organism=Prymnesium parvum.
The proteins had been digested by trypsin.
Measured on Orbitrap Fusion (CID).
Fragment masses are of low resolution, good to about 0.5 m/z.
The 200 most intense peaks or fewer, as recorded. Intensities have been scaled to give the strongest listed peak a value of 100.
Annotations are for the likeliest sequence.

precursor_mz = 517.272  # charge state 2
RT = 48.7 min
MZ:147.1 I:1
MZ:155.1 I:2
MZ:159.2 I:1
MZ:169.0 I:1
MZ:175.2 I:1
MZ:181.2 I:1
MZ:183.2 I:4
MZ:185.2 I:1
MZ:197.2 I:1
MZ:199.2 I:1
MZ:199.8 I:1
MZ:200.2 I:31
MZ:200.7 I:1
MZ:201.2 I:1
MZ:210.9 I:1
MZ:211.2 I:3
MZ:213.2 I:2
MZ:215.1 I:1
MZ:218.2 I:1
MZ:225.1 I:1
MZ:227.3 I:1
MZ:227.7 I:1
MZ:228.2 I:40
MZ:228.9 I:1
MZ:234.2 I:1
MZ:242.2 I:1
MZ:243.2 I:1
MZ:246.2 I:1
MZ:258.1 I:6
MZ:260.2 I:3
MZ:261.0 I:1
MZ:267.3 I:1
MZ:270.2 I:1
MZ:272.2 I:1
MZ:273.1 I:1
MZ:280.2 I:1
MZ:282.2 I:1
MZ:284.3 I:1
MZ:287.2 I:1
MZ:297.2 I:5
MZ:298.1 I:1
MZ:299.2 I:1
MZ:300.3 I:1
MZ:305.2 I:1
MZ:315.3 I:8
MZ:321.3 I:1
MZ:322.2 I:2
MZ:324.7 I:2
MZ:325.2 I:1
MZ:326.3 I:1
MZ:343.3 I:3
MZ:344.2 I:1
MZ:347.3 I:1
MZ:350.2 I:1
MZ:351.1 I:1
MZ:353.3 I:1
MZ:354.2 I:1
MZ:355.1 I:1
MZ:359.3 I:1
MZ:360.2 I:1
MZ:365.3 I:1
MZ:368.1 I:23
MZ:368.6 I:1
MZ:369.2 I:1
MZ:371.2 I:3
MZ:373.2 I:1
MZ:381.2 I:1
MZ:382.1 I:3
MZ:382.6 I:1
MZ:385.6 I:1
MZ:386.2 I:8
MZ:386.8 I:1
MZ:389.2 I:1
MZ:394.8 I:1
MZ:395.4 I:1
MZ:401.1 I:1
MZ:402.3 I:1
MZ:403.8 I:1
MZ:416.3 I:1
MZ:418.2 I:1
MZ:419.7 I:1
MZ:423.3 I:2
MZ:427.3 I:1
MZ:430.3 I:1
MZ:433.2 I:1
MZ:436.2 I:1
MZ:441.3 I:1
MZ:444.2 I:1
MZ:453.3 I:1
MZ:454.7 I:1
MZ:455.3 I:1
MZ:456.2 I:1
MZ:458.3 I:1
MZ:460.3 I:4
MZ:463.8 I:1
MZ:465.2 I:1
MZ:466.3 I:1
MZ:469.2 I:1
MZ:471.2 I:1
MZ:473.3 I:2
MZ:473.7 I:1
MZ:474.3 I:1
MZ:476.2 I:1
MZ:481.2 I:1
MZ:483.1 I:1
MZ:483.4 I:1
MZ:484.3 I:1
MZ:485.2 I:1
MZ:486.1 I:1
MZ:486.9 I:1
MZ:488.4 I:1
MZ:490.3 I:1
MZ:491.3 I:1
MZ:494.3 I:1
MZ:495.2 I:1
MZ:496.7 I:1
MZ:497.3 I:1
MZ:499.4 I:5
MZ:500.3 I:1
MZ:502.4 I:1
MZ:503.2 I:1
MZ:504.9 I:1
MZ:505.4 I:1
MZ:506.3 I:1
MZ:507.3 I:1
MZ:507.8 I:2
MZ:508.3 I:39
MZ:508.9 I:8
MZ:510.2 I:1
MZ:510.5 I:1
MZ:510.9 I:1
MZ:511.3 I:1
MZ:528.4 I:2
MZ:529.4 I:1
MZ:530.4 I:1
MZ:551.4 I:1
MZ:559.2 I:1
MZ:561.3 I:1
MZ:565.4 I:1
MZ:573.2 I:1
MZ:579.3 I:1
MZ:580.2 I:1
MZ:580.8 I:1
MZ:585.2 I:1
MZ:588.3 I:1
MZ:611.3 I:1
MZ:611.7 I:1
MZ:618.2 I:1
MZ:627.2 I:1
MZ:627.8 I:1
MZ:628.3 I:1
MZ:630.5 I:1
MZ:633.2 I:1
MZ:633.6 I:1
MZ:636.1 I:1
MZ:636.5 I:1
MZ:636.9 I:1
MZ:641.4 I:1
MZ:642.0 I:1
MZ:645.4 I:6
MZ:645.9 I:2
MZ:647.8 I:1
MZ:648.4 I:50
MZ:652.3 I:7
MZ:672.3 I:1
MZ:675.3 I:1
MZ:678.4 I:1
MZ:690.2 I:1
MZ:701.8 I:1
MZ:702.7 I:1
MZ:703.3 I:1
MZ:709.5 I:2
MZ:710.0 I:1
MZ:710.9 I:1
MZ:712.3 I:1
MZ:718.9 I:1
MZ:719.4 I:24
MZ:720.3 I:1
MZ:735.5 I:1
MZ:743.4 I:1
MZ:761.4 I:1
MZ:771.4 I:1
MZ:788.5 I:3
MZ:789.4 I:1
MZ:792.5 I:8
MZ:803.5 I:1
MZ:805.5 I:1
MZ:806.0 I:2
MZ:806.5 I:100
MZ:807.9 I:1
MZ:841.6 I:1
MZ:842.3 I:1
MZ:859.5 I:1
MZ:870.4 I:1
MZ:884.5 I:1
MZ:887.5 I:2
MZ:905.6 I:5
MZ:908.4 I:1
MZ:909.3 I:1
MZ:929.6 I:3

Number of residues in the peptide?
Residues: 9.

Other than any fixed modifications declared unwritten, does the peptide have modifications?
Nope.

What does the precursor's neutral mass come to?
1032.529 Da, found by subtracting 1.00728 from the m/z and multiplying the difference by 2.

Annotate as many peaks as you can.
- 648.4: y5
- 719.4: y6 +A
- 806.5: y7 +S
- 460.3: y8^2 +L
- 228.2: b2 +NL
- 315.3: b3 +S
- 386.2: b4 +A
- 788.5: y7-H2O
- 211.2: b2-NH3
- 297.2: b3-H2O
- 368.1: b4-H2O
- 200.2: a2
- 508.3: precursor-H2O^2
- 720.3: y6+i
- 789.4: y7-H2O+i

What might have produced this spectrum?
NLSAPQTFR
Confidence: very high

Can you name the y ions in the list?
y5, y6, y7 and y8.